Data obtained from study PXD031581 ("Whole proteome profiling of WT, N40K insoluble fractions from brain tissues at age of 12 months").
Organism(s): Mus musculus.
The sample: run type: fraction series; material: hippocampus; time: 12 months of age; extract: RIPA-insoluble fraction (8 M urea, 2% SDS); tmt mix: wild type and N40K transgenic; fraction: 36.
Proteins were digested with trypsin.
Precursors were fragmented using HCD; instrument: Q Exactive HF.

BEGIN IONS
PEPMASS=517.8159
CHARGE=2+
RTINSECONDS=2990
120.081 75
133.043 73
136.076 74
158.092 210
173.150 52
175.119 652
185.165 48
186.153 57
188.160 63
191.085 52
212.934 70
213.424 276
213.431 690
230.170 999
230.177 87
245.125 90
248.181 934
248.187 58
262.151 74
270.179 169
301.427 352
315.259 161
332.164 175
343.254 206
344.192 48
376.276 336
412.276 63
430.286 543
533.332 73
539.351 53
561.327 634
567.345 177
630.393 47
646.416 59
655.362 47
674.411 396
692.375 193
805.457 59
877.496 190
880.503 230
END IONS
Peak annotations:
175.12	y1+
262.15	y2+
692.38	y6+
343.25	b1+
430.29	b2+
561.33	b3+
674.41	b4+
158.09	y1-NH3+
245.13	y2-NH3+
344.19	y3-NH3+
412.28	b2-H2O+
315.26	a1+
533.33	a3+
646.42	a4+
332.16	internal SML
230.17	cleaved tag
Best hit: (tmt)-LSMLVSR (very strong)
Error: +1.5 ppm | Intensity explained: 52% | Backbone bonds with an ion: 6 of 6 | Protein match: Ankyrin repeat- and BTB/POZ domain-containing protein 3 (Abtb3, Q6GQW0) | Protein's organism: Mus musculus | Neutral mass: 1033.617 Da | Stretches of unproven order: none